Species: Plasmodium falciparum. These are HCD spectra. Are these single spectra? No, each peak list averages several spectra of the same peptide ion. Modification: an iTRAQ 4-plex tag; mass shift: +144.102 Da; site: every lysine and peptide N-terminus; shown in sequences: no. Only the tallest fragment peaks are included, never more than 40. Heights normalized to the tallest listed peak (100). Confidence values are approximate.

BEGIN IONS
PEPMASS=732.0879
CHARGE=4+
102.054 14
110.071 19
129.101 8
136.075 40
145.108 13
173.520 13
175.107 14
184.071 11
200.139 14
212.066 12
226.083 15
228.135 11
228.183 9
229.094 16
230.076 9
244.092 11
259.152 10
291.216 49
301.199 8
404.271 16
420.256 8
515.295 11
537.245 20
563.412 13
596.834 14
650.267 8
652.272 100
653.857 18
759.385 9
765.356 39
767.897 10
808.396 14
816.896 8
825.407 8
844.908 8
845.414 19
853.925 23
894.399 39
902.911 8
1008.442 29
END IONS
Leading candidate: NYDDIENLGDNNNS[Phospho]SNDMLKK
Confidence in the match: 55%
Competing matches: NYDDIENLGDNNNSS[Phospho]NDMLKK (45%)
These differ only in where the modification sits.
Peak identities (first sequence): b_4 (652.272); y_1 (291.216); imm Y (136.075); b_5 (765.356); b_6 (894.399); b_7 (1008.442); y_13-H3PO4^2 (853.925); b_3 (537.245); y_9-H3PO4^2 (653.857); int(NN) (229.094); y_4^2 (404.271); int(EN-H2O) (226.083); y_8-H3PO4^2 (596.834); int(NL-CO) (200.139); imm E (102.054); cleaved tag (145.108); y_2 (563.412); int(NL) (228.135); int(EN) (244.092); b_1 (259.152); y_11-H3PO4^2 (767.897); int(DN) (230.076); y_13^2 (902.911); y_12-H3PO4^2 (825.407); y_11^2 (816.896)